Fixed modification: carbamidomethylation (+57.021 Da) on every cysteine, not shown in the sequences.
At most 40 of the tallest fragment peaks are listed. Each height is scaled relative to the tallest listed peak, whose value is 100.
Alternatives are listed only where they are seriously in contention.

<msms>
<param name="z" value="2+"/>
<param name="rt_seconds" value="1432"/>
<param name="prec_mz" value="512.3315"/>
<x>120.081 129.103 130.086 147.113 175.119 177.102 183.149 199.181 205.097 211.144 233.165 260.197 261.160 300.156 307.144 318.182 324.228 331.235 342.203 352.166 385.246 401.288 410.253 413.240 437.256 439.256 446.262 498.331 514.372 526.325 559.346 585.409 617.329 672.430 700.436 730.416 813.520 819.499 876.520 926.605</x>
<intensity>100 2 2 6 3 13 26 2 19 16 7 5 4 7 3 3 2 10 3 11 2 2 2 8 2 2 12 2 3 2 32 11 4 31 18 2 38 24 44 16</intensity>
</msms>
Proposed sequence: PLLDALLLR, 99%
Modified residues: none
Intensity explained: 31%
Backbone bonds with an ion: 7 of 8
Protein match: ATP synthase gamma chain (atpG, Q9KNH4)
Protein positions: 215-223
Protein's organism: Vibrio cholerae
Residues the ladder does not order: none
What each peak is: y7 813.520; a2 183.149; y6 700.436; b2 211.144; y8 926.605; y5 585.409; internal LLDA 413.240; internal LDA 300.156; internal LLD 342.203; y1 175.119; y4 514.372; b3 324.228; b4 439.256; y3 401.288

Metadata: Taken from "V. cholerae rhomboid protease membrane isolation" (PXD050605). The sample is from Vibrio cholerae O1 biovar El Tor str. N16961. Cells lysed by French Press, membranes pelleted by ultracentrifugation, SDS-PAGE gel cut into 10 bands, in-gel trypsin digestion, nanoLC-MS/MS on Orbitrap Fusion Lumos, data-dependent acquisition. Sample conditions: strain: N16961; material: membrane fraction; fraction: gel band 10. The proteins underwent trypsin digestion. Acquisition was done on Orbitrap Fusion Lumos.